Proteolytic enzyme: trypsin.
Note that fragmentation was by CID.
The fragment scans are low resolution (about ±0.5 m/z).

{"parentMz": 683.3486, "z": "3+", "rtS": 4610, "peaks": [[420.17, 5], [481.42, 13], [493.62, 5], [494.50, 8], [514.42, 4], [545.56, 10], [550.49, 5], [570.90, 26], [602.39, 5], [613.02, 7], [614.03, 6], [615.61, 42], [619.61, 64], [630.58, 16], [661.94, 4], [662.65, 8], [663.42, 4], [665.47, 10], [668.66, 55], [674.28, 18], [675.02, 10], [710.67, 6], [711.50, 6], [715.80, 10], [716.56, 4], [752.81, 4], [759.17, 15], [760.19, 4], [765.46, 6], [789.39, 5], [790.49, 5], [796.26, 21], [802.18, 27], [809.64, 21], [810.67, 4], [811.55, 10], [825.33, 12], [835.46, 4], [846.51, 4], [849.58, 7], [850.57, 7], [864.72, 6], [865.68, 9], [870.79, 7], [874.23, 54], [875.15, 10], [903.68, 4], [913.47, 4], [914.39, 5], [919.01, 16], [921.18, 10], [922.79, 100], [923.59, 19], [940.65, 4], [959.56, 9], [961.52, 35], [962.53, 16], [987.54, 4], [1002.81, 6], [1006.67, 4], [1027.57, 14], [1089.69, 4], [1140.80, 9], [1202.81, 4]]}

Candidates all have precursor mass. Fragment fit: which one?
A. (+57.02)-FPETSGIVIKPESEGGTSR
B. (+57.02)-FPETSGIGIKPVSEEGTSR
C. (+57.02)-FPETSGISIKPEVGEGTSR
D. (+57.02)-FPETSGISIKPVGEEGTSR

It's B: (+57.02)-FPETSGIGIKPVSEEGTSR. The number of matched b and y ions is 11 for A, 18 for B, 9 for C and 9 for D.

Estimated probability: 0.85
Fragment ions: y4 420.17; y7 765.46; y9 961.52; y9^2+ 481.42; y10 1089.69; y10^2+ 545.56; y11 1202.81; y12^2+ 630.58; y14^2+ 715.80; y15^2+ 759.17; y16^2+ 809.64; y17^2+ 874.23; y18^2+ 922.79; y18^3+ 615.61; b7 789.39; b9 959.56; y9 isotope 962.53